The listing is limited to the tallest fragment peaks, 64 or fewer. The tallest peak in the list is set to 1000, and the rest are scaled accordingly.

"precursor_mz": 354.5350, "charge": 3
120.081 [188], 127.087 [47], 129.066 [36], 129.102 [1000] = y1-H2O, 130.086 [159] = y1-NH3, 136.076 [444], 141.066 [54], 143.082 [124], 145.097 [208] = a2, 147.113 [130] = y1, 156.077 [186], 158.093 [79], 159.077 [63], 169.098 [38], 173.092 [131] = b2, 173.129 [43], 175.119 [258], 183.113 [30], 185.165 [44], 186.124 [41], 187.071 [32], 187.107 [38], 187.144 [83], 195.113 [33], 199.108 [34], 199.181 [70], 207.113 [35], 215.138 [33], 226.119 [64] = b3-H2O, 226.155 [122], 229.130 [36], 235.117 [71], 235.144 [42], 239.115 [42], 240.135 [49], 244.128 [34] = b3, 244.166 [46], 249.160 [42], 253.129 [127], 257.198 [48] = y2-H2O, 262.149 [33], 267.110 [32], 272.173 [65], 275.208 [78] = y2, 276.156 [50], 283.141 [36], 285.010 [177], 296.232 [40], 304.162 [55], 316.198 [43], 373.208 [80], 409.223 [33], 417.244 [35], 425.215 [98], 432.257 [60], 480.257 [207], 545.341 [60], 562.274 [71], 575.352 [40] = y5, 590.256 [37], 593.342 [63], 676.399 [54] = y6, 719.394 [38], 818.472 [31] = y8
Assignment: TAAAATGDKKK, high, 99%
Modified residues: none
Monoisotopic mass: 1060.5877 Da
Mass error: -4.2 ppm
Share of listed intensity explained: 34%
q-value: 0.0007
Order taken from the database: T1-A2, G7-K9

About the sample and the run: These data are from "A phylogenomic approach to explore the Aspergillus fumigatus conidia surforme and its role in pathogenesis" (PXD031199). Recorded for this sample: material: conidial surface peptides (trypsin shaving); medium: potato dextrose agar. Protease used: trypsin. MS/MS acquired on Q Exactive HF.